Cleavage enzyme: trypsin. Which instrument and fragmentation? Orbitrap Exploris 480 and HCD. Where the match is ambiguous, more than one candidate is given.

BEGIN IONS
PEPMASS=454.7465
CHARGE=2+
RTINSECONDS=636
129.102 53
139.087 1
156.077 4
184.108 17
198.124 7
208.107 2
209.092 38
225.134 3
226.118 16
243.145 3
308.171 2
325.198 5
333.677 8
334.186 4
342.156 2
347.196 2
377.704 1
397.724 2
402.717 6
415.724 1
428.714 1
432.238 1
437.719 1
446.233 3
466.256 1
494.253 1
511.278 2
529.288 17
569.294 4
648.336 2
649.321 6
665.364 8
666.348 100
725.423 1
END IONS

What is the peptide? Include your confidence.
NKPARWH
Conf.: 0.99
Also possible: none found

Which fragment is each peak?
156.077 is y1+, 342.156 is y2+, 569.294 is y4+, 666.348 is y5+, 333.677 is y5++, 397.724 is y6++, 243.145 is b2+, 649.321 is y5-NH3+, 225.134 is b2-H2O+, 226.118 is b2-NH3+, 446.233 is parent-NH3++, 325.198 is internal PAR, 511.278 is internal PARW

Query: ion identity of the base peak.
Assignment for m/z 666.348: y5+, i.e. the last 5 residues (PARWH), charge 1+.

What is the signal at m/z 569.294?
Identity of m/z 569.294: y4+ - the last 4 residues (ARWH), charge 1+.